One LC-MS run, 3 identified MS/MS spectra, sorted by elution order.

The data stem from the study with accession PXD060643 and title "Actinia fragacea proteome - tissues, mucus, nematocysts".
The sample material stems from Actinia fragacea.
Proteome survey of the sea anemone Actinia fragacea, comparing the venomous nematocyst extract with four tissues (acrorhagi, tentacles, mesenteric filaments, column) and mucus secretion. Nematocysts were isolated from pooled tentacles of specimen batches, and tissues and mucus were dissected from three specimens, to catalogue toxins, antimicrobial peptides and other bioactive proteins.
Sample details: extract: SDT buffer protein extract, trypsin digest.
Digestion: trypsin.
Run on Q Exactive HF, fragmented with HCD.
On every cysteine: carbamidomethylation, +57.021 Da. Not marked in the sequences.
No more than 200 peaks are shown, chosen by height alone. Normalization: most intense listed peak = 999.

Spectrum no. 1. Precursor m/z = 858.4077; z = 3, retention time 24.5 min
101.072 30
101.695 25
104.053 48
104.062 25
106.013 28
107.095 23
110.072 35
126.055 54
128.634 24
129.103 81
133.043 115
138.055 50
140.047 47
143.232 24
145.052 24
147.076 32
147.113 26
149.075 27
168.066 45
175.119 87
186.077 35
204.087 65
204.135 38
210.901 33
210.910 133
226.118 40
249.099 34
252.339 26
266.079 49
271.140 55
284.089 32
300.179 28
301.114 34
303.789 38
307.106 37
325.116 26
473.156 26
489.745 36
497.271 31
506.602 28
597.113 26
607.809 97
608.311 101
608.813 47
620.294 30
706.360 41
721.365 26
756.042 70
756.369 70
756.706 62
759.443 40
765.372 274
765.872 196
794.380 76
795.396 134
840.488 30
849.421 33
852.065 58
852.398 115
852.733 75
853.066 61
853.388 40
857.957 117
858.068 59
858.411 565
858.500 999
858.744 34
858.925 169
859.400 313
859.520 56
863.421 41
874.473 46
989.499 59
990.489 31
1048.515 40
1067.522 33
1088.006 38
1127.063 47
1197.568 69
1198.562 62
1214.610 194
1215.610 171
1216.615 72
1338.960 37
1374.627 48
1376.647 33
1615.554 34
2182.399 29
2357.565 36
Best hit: NGVQHGLSTTAMCPQDDQNTIRK as its M+2 isotope
Probability: 0.90
Fragment annotation: 101.072 = imm(Q), 104.053 = imm(M), 110.072 = imm(H), 129.103 = y1-18, 133.043 = imm(C(cam)), 147.113 = y1, 271.140 = b3, 607.809 = y10(2+), 608.311 = y10(2+)+i, 608.813 = y10(2+)+2i, 706.360 = b7, 759.443 = y6, 852.065 = prec-17(3+), 852.398 = prec-17(3+)+i, 852.733 = prec-17(3+)+2i, 853.066 = prec-17(3+)+3i, 874.473 = y7, 989.499 = y8, 1048.515 = b11-18, 1197.568 = b12, 1198.562 = b12+i, 1214.610 = y10, 1215.610 = y10+i, 1216.615 = y10+2i, 1374.627 = y11

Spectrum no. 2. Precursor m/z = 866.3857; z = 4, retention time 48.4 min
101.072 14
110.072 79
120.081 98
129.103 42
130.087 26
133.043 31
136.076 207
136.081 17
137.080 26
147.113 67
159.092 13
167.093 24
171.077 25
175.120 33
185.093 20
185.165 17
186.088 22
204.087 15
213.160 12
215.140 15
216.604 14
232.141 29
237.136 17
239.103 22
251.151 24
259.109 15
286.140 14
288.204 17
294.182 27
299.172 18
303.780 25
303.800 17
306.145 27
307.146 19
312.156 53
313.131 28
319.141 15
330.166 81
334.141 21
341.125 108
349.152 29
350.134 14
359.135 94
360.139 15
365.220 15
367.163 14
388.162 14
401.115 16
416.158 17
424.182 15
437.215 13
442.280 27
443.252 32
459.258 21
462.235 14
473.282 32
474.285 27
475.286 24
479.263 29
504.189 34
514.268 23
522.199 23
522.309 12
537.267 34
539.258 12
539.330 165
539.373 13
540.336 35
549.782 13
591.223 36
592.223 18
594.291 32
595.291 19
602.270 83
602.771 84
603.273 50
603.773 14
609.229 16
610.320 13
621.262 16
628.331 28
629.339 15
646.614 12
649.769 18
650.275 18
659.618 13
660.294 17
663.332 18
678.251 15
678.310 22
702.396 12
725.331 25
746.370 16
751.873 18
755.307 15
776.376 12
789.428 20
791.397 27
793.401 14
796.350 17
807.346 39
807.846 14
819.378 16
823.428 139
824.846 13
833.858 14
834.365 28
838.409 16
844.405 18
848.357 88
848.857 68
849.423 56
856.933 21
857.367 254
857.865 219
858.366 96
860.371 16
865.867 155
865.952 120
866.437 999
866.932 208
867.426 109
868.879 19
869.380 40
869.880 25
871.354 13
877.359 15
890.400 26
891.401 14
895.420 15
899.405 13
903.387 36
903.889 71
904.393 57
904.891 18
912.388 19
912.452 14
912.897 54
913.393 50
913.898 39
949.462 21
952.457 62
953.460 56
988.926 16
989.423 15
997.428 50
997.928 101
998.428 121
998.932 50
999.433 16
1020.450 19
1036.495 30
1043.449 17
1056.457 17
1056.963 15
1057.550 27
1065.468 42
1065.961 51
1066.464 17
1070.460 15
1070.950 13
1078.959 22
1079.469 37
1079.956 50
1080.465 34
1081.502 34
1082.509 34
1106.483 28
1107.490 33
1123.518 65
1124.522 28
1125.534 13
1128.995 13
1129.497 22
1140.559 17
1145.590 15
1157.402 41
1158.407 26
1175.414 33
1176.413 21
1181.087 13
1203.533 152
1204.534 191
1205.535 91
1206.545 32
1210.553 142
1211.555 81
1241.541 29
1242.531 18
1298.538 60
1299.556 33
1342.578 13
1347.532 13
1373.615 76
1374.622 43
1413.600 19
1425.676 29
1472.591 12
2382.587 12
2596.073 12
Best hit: EILHHDSSASHCSFGASKGYSPSEDNFGFYK as its M+1 isotope
Probability: 0.90
Fragment annotation: 110.072 = imm(H), 120.081 = imm(F), 129.103 = y1-18, 130.087 = y1-17, 133.043 = imm(C(cam)), 136.076 = imm(Y), 137.080 = imm(Y)+i, 147.113 = y1, 215.140 = a2, 319.141 = internal NFG, 514.268 = y4, 539.258 = b10(2+), 602.270 = y10(2+), 602.771 = y10(2+)+i, 603.273 = y10(2+)+2i, 603.773 = y10(2+)+3i, 848.357 = y23(3+), 868.879 = b16(2+), 869.380 = b16(2+)+i, 869.880 = b16(2+)+2i, 890.400 = y7, 891.401 = y7+i, 903.387 = b17-18(2+), 903.889 = b17-18(2+)+i, 904.393 = b17-18(2+)+2i, 904.891 = b17-18(2+)+3i, 912.388 = b17(2+), 912.897 = b17(2+)+i, 913.393 = b17(2+)+2i, 913.898 = b17(2+)+3i, 1106.483 = y9, 1107.490 = y9+i, 1203.533 = y10, 1204.534 = y10+i, 1205.535 = y10+2i, 1206.545 = y10+3i

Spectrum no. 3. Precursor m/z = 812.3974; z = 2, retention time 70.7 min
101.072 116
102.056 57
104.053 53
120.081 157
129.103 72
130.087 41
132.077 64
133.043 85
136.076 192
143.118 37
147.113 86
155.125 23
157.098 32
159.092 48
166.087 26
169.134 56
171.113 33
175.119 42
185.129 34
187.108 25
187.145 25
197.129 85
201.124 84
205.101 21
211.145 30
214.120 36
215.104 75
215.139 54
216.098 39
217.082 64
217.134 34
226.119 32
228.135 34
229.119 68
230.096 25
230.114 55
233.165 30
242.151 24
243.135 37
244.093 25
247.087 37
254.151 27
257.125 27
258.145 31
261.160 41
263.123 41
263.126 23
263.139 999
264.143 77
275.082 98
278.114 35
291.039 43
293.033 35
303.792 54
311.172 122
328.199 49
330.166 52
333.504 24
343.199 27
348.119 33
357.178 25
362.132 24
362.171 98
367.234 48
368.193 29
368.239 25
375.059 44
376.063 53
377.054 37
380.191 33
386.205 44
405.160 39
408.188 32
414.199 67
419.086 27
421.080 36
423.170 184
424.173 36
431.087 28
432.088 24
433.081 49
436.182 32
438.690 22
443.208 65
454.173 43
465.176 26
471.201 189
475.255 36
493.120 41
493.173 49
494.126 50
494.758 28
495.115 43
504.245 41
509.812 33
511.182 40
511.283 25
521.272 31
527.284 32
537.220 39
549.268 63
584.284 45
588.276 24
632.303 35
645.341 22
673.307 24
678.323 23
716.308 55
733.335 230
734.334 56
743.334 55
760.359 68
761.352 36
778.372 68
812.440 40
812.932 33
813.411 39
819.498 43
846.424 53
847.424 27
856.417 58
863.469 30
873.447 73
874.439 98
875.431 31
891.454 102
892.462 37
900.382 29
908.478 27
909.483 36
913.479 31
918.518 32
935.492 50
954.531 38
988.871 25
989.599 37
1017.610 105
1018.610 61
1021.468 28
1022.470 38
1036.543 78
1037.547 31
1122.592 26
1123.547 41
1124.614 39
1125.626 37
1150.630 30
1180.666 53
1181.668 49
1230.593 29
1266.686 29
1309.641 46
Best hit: LGTNYTQLPVNCPF
Probability: 0.99
Fragment annotation: 101.072 = imm(Q), 120.081 = imm(F), 133.043 = imm(C(cam)), 136.076 = imm(Y), 143.118 = a2, 166.087 = y1, 171.113 = b2, 254.151 = b3-18, 263.139 = y2, 264.143 = y2+i, 311.172 = internal PVN, 343.199 = internal TQL, 368.193 = b4-18, 386.205 = b4, 405.160 = y3-18, 423.170 = y3, 424.173 = y3+i, 436.182 = internal GTNY, 471.201 = internal PVNC, 521.272 = a5, 537.220 = y4, 549.268 = b5, 632.303 = b6-18, 716.308 = y6-17, 733.335 = y6, 734.334 = y6+i, 760.359 = b7-18, 761.352 = b7-17, 778.372 = b7, 846.424 = y7, 847.424 = y7+i, 863.469 = a8, 873.447 = b8-18, 874.439 = b8-17, 891.454 = b8, 892.462 = b8+i